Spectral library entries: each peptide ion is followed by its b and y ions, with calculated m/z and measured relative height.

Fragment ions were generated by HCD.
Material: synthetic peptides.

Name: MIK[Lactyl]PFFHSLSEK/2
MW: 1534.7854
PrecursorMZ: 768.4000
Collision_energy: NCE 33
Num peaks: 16
147.113 11 y1
245.132 17 b2
276.155 3 y2
363.187 8 y3
445.248 31 b3
476.271 4 y4
497.753 3 y8++
546.280 15 y9++
563.304 15 y5
646.338 17 y10++
700.362 20 y6
847.431 13 y7
994.499 10 y8
1091.552 100 y9
1291.668 15 y10
1404.752 1 y11

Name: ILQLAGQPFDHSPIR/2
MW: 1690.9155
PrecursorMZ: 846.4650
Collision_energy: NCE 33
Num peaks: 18
175.119 26 y1
227.175 21 b2
355.234 67 b3
385.256 12 y3
468.318 9 b4
472.288 16 y4
484.751 8 y8++
539.355 5 b5
609.347 50 y5
669.352 6 y12++
724.374 12 y6
733.381 4 y13++
968.495 100 y8
1096.553 8 y9
1153.575 62 y10
1224.612 55 y11
1337.696 27 y12
1465.755 9 y13

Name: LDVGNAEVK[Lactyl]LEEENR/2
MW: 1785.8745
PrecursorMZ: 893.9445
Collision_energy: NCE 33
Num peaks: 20
175.119 22 y1
229.118 33 b2
289.162 23 y2
328.187 5 b3
385.208 3 b4
418.204 17 y3
495.249 3 y7++
499.251 6 b5
547.247 37 y4
570.288 10 b6
676.290 40 y5
699.331 4 b7
789.374 68 y6
989.490 100 y7
1088.558 79 y8
1217.601 86 y9
1288.638 47 y10
1402.681 16 y11
1459.702 41 y12
1558.771 4 y13

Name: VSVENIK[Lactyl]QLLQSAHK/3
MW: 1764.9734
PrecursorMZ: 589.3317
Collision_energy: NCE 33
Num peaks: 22
147.113 20 y1
187.108 100 b2
284.172 19 y2
355.209 8 y3
421.735 4 b7++
442.241 25 y4
529.262 4 b5
562.825 13 y9++
570.299 27 y5
619.367 8 y10++
642.346 11 b6
676.388 6 y11++
683.383 51 y6
740.910 14 y12++
790.444 15 y13++
796.468 44 y7
833.960 14 y14++
924.526 41 y8
970.520 4 b8
1124.642 49 y9
1237.726 8 y10
1351.769 4 y11

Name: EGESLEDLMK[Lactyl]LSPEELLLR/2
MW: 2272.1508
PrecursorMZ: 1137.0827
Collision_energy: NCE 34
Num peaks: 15
175.119 39 y1
187.071 16 b2
288.203 11 y2
316.114 65 b3
401.287 11 y3
403.146 8 b4
514.371 21 y4
643.414 10 y5
869.509 47 y7
956.541 100 y8
1069.625 62 y9
1269.741 44 y10
1400.782 35 y11
1513.866 11 y12
1628.893 13 y13